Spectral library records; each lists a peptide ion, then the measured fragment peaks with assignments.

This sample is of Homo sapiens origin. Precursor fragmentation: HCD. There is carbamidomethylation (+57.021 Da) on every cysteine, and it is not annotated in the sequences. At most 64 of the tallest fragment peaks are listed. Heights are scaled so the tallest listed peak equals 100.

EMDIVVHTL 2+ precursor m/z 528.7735
110.072	31	imm. H
166.062	6	?
167.082	74	?
185.093	55	?
185.165	4	internal-IV-CO
195.074	3	?
201.124	54	internal-DI-CO
209.140	6	internal-VH-CO
213.161	3	internal-IV
215.086	24	?
220.109	8	?
229.119	16	internal-DI
233.096	59	a2
233.150	10	y2
237.135	51	internal-VH
239.115	31	internal-HT
240.097	4	?
243.081	43	b2-H2O
247.075	5	internal-MD
257.125	3	?
261.091	9	b2
265.129	3	?
275.071	4	?
318.194	4	?
328.188	15	internal-DIV
330.113	3	?
336.204	53	internal-VVH
338.182	13	internal-VHT
352.199	65	y3-H2O
358.108	58	b3-H2O
366.179	3	?
369.141	5	?
370.210	94	y3
376.119	13	b3
393.225	3	?
419.242	4	?
425.186	4	?
427.256	6	internal-DIVV
437.252	28	internal-VVHT
443.197	51	?
445.198	3	?
449.289	5	internal-IVVH
451.268	48	y4-H2O
461.202	3	?
469.279	42	y4
471.192	20	b4-H2O
474.284	7	?
520.290	12	?
524.257	5	?
532.325	3	?
536.322	5	?
550.337	47	y5-H2O
564.315	16	?
568.348	100	y5
570.273	5	?
570.336	5	?
573.352	7	?
663.421	7	y6-H2O
665.364	14	?
672.424	4	?
681.432	17	y6
778.449	19	y7-H2O
796.459	36	y7
801.462	8	?
Conf.: 99%